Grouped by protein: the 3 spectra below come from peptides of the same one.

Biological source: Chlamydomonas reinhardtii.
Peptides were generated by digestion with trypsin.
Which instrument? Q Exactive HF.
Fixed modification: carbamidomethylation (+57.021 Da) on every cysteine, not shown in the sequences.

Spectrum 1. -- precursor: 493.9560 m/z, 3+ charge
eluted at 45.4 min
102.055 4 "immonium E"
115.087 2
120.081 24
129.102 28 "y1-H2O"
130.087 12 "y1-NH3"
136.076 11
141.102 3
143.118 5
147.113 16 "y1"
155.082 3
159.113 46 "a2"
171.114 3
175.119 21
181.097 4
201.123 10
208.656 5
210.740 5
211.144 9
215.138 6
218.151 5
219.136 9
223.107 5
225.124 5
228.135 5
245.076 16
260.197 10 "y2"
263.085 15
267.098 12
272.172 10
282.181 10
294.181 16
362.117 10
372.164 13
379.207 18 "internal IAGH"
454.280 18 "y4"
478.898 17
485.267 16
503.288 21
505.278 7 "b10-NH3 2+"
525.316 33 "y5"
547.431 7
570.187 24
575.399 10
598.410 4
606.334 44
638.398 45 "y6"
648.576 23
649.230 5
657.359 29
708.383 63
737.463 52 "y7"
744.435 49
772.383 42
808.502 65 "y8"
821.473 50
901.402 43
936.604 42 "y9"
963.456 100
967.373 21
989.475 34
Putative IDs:
1. SVDELKAVIAGHLK [confident, 99%]

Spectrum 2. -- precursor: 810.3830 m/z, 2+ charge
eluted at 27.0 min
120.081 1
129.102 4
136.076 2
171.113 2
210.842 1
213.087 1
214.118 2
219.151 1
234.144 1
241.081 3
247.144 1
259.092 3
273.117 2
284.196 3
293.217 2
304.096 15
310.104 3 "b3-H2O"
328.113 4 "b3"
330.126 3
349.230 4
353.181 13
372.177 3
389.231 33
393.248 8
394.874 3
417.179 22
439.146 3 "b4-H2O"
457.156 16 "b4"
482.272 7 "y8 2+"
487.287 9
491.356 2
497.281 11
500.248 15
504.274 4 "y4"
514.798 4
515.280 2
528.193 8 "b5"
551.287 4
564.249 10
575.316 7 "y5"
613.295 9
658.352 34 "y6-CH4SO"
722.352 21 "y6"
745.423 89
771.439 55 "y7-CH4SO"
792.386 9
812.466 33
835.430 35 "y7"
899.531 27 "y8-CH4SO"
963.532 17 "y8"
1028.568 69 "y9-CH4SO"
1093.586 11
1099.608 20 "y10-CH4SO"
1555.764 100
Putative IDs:
1. [-17.0265]-QSEEAEKLM[+15.9949]ADTLR [confident, 99%]

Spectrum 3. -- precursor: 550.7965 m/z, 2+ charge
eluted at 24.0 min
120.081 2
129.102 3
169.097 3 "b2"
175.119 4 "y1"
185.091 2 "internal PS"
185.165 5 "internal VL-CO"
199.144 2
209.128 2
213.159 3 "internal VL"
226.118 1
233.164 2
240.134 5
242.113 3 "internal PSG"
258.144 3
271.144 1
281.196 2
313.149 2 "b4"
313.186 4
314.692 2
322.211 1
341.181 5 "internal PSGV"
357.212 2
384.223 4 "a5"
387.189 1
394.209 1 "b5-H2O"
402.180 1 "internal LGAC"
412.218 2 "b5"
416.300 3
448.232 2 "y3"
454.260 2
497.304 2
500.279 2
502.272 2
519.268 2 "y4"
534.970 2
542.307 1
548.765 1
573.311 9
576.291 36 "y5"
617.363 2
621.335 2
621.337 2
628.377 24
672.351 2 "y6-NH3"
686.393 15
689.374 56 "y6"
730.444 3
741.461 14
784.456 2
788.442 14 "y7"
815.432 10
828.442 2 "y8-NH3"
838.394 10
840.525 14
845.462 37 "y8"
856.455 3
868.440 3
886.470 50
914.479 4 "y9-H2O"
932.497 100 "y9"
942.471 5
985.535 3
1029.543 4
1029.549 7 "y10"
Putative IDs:
1. APSGVLGACLR [confident, 99%]
Probable co-eluting peptide: GSIVLPDKLR, charge 2, m/z 549.34; its peaks: b3 (258.144), b4 (357.212), y3 (416.300), y5 (628.377), y6 (741.461), y7 (840.525)

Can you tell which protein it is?
Uncharacterized protein (CHLRE_01g001100v5, A0A2K3E4N7).

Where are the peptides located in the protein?
APSGVLGACLR (277-287), SVDELKAVIAGHLK (288-301), QSEEAEKLMADTLR (490-503).

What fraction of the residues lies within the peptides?
6%, that is 39 of 681 residues.